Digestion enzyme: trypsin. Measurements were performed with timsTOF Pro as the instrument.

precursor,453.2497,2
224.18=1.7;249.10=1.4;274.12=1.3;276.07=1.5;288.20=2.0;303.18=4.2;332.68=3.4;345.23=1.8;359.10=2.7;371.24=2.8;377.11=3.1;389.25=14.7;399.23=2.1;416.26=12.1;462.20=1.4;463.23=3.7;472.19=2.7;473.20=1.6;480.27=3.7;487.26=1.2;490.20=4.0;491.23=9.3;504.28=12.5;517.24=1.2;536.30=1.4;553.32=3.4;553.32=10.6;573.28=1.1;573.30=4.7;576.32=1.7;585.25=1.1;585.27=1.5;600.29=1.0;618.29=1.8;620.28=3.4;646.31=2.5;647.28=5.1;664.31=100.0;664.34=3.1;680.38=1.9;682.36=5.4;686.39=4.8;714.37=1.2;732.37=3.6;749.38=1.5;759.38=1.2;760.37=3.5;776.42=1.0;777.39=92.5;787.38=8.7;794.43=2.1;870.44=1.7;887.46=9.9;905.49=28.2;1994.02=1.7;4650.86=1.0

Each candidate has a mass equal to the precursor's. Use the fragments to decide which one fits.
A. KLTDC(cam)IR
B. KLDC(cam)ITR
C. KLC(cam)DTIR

C
b and y ions with a match: 4 for A, 4 for B and 7 for C.

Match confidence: near certain, 99%
Ions assigned:
288.20  y_2
389.25  y_3
504.28  y_4
664.31  y_5
777.39  y_6
517.24  b_4
618.29  b_5
371.24  y_3-H2O
487.26  y_4-NH3
647.28  y_5-NH3
759.38  y_6-H2O
760.37  y_6-NH3
224.18  b_2-H2O
600.29  b_5-H2O
905.49  p
274.12  internal LC(cam)
276.07  internal C(cam)D
359.10  internal C(cam)DT-H2O
377.11  internal C(cam)DT